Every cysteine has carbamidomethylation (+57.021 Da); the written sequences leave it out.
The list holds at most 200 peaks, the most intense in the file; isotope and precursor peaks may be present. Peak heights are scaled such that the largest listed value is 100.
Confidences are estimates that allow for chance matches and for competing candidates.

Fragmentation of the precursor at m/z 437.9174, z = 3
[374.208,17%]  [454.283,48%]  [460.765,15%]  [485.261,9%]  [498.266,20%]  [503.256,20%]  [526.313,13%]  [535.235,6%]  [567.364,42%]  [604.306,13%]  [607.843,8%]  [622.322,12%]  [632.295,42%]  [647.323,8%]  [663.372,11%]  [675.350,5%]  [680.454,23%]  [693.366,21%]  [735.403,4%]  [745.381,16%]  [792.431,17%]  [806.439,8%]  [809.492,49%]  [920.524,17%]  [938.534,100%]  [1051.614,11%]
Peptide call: PYIEEIIHAVK [99%]
Matched intensity: 81%
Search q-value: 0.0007
Precursor neutral mass: 1310.730 Da
Fragment annotation: 454.283 is y4, 567.364 is y5, 680.454 is y6, 809.492 is y7, 938.534 is y8, 1051.614 is y9, 526.313 is y9++, 607.843 is y10++, 374.208 is b3, 503.256 is b4, 632.295 is b5, 745.381 is b6, 498.266 is b8++, 920.524 is y8-H2O, 460.765 is y8-H2O++, 485.261 is internal IEEI

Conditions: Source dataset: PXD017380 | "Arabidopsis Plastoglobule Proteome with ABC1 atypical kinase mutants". The sample derives from Arabidopsis thaliana. Conditions of this sample: strain: Col-0; time: 2.5 weeks growth; medium: soil, 16 hour photoperiod. The digestion used trypsin. The instrument was Q Exactive.